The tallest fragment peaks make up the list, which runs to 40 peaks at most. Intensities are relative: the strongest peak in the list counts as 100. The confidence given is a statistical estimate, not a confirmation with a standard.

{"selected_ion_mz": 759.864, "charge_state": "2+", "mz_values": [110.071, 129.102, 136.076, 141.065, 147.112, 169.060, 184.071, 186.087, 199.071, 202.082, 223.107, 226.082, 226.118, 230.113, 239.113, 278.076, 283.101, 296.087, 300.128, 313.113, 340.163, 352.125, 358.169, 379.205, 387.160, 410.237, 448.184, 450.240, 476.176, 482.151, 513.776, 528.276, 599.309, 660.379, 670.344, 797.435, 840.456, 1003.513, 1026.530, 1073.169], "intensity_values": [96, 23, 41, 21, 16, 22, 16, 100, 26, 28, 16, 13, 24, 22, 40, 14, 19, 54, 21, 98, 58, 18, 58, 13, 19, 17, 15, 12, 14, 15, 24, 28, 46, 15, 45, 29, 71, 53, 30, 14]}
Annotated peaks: y(3) = 358.169 | y(5) = 528.276 | y(6) = 599.309 | y(7) = 670.344 | y(9) = 840.456 | y(10) = 1003.513 | b(2) = 186.087 | b(3) = 300.128 | b(4) = 387.160 | y(3)-H2O = 340.163 | b(2)-NH3 = 169.060 | b(3)-NH3 = 283.101 | int(NS-H2O) = 184.071 | int(NS) = 202.082 | int(HT) = 239.113 | int(AGIH) = 379.205 | Imm-H = 110.071 | Imm-Y = 136.076
First choice: ANNSEYGLAAGIHTT [very strong, 99%]
Calculated monoisotopic mass: 1517.7110 Da
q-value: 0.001
Measured neutral mass: 1517.713 Da
Peptide ends: one end was not made by the enzyme

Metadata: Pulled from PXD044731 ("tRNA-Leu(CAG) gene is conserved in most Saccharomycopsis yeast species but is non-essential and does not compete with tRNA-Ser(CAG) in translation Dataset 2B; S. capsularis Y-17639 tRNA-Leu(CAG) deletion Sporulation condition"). The sample was obtained from Saccharomycopsis capsularis. Proteolysis: trypsin. The instrument used was Q Exactive. Processing: isotope clusters collapsed and converted to charge 1; other peaks left as measured.